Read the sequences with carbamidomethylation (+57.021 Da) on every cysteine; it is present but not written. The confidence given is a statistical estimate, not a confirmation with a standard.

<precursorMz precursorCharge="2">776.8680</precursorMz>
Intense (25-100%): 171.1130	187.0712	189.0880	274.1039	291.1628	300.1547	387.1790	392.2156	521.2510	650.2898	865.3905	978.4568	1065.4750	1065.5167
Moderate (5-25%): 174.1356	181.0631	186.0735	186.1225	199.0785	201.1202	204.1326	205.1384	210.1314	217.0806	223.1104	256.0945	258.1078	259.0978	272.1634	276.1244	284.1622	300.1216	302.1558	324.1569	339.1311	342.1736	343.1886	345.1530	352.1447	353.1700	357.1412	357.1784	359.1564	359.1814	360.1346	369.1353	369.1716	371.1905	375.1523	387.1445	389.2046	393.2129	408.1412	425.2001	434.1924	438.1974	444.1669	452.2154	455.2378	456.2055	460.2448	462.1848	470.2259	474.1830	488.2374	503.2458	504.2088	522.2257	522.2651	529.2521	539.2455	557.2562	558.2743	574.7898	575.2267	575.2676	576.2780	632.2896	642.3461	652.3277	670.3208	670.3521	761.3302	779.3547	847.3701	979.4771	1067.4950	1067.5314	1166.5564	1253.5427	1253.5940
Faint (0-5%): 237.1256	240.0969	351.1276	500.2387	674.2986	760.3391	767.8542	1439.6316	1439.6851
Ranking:
  LGESTSISQEETSGK: 0.99
Formula: C62H105N17O29
Calculated monoisotopic mass: 1551.7264 Da
Intensity explained: 59%
Stretches of unproven order: S8-Q9, G14-K15
Identified fragments: 171.1130 is b2 | 186.1225 is y2-H2O | 187.0712 is internal GE | 189.0880 is internal ST | 204.1326 is y2 | 217.0806 is internal ES | 240.0969 is internal QE-H2O | 256.0945 is internal GES-H2O | 258.1078 is internal QE | 272.1634 is a3 | 274.1039 is internal GES | 291.1628 is y3 | 300.1547 is b3 | 369.1716 is b4-H2O | 375.1523 is internal GEST | 389.2046 is internal STSI | 392.2156 is y4 | 470.2259 is b5-H2O | 474.1830 is internal SQEE | 488.2374 is b5 | 503.2458 is y5-H2O | 521.2510 is y5 | 557.2562 is b6-H2O | 575.2676 is b6 | 632.2896 is y6-H2O | 650.2898 is y6 | 670.3521 is b7-H2O | 760.3391 is y7-H2O | 761.3302 is y7-NH3 | 767.8542 is precursor-H2O++ | 847.3701 is y8-H2O | 865.3905 is y8 | 978.4568 is y9 | 1065.5167 is y10 | 1166.5564 is y11 | 1253.5940 is y12 | 1439.6316 is y14

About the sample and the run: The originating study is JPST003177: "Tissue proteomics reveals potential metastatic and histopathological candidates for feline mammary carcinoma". Digestion: trypsin.